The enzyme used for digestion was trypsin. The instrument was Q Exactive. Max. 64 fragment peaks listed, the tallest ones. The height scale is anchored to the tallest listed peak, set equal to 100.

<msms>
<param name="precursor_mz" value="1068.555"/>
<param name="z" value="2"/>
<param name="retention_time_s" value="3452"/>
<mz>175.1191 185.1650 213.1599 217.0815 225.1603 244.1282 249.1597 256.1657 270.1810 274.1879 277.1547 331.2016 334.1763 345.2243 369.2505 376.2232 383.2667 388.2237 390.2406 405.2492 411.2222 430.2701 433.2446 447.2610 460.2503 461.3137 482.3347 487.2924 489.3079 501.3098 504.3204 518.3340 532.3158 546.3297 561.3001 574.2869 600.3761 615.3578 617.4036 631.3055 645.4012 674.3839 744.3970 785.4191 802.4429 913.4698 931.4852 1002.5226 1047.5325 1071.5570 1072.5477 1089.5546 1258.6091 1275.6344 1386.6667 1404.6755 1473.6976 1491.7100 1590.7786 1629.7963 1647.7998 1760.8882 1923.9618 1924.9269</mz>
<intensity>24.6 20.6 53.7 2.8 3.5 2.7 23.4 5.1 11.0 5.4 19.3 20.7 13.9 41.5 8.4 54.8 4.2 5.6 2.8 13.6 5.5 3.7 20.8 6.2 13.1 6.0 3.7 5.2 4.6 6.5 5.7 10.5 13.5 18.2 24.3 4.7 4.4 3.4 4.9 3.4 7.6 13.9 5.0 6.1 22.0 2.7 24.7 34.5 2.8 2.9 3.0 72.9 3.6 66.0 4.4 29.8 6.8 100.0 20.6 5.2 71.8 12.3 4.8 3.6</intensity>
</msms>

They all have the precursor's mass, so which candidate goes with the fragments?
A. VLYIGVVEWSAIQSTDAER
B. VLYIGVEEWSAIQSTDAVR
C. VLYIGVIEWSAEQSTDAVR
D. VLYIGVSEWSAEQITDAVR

D fits best. Matches (b and y ions) = 11 for A, 17 for B, 15 for C and 22 for D.

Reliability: confident
Peaks accounted for:
y1: 175.1191
a2: 185.1650
b2: 213.1599
int. SE: 217.0815
int. GVS: 244.1282
int. LY-CO: 249.1597
int. IGV: 270.1810
y2: 274.1879
int. LY: 277.1547
int. YIG: 334.1763
y3: 345.2243
b3: 376.2232
int. LYI: 390.2406
int. YIGV: 433.2446
int. LYIG: 447.2610
y4: 460.2503
a4: 461.3137
b4: 489.3079
a5: 518.3340
b5: 546.3297
y5: 561.3001
a6: 617.4036
b6: 645.4012
y6: 674.3839
y7-NH3: 785.4191
y7: 802.4429
y8-H2O: 913.4698
y8: 931.4852
y9: 1002.5226
y10: 1089.5546
y11-NH3: 1258.6091
y11: 1275.6344
y12-H2O: 1386.6667
y12: 1404.6755
y13-H2O: 1473.6976
y13: 1491.7100
y14: 1590.7786
y15-H2O: 1629.7963
y15: 1647.7998
y16: 1760.8882
y17: 1923.9618